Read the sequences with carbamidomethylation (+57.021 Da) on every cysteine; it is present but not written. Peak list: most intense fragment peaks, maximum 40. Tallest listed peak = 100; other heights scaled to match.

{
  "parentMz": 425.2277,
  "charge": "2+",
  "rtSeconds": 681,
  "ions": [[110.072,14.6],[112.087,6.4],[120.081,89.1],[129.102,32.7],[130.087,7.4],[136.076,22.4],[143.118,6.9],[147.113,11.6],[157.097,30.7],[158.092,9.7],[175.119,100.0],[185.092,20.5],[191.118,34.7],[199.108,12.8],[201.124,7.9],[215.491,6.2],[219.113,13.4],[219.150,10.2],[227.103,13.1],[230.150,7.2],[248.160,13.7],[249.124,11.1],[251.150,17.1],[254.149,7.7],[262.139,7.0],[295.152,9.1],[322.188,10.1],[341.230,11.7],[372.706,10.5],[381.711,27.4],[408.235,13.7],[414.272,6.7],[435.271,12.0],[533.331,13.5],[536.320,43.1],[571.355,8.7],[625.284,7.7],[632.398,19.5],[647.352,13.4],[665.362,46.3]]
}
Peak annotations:
| m/z | ion |
|---|---|
| 175.119 | y1+ |
| 322.188 | y2+ |
| 435.271 | y3+ |
| 536.320 | y4+ |
| 665.362 | y5+ |
| 381.711 | y6++ |
| 185.092 | b2+ |
| 158.092 | y1-NH3+ |
| 647.352 | y5-H2O+ |
| 372.706 | y6-H2O++ |
| 157.097 | a2+ |
| 199.108 | int PE-CO |
| 227.103 | int PE |
| 112.087 | immonium R-NH3 |
| 120.081 | immonium F |
Proposed peptides:
1. SPETLFR (confidence 99%)
Modifications: none
Calculated mass: 848.4392 Da
Share of listed intensity explained: 58%
Cleavages seen: 6 of 6
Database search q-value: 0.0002
Protein: CRAL-TRIO domain-containing protein (LOC100838457, I1HTV9)
Position in protein: 446-452
Organism: Brachypodium distachyon
Order not shown by the fragments: none

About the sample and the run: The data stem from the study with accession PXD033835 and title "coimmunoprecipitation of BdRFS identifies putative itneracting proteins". This one is from Brachypodium distachyon. Experimental condition: material: leaf; health: healthy; extract: co-immunoprecipitation eluate, in-gel trypsin digest. The sample was digested using trypsin. Instrument = Q Exactive HF; fragmentation = HCD.